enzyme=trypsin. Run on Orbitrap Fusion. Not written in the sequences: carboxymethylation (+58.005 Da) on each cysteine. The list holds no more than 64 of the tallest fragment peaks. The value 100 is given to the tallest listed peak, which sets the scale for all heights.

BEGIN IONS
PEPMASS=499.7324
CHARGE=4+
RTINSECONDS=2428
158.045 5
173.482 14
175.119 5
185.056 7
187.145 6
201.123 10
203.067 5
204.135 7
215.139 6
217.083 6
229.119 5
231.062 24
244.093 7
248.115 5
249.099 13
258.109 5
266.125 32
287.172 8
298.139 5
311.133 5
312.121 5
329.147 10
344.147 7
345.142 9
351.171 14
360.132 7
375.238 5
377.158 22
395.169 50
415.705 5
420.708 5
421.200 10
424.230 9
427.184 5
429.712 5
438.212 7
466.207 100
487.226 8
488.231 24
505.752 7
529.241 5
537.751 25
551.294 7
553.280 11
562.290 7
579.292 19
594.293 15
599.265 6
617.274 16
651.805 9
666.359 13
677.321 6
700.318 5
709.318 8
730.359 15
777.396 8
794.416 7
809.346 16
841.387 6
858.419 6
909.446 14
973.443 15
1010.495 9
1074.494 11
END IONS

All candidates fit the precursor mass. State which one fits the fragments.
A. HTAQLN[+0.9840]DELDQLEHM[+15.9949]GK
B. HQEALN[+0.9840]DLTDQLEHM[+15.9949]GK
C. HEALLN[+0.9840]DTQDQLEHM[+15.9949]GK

Answer: B
How many b and y ions does each candidate match? 11 for A, 19 for B and 9 for C.

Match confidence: 99%
Identified fragments: b4 (466.207) | b3 (395.169) | b2 (266.125) | y9 2+ (537.751) | y4 (488.231) | N[+0.9840]D internal (231.062) | b3-H2O (377.158) | b5 (579.292) | y5 (617.274) | b7 (809.346) | y10 2+ (594.293) | y6 (730.359) | y8 (973.443) | y3 (351.171) | y8-CH4SO (909.446) | y6-CH4SO (666.359) | b2-NH3 (249.099) | y9 (1074.494) | QEA internal (329.147) | LN[+0.9840]-CO internal (201.123) | y7-NH3 2+ (421.200) | y9-CH4SO (1010.495) | y4-CH4SO (424.230) | y11 2+ (651.805) | TDQ internal (345.142) | y12 2+ (709.318) | y3-CH4SO (287.172) | y8 2+ (487.226) | y10-CH4SO 2+ (562.290) | y9-CH4SO 2+ (505.752) | y2 (204.135) | a4 (438.212) | DQ internal (244.093) | LN[+0.9840]D internal (344.147) | a5 (551.294) | y7-CH4SO (794.416) | y7-NH3 (841.387) | LT internal (215.139) | y5-H2O (599.265) | y7 (858.419) | y12-CH4SO 2+ (677.321) | LT-CO internal (187.145) | TD internal (217.083) | N[+0.9840]D-CO internal (203.067) | y12-H2O 2+ (700.318) | y7-H2O 2+ (420.708) | LN[+0.9840] internal (229.119) | y9-NH3 2+ (529.241) | b2-H2O (248.115) | QE internal (258.109) | y7 2+ (429.712)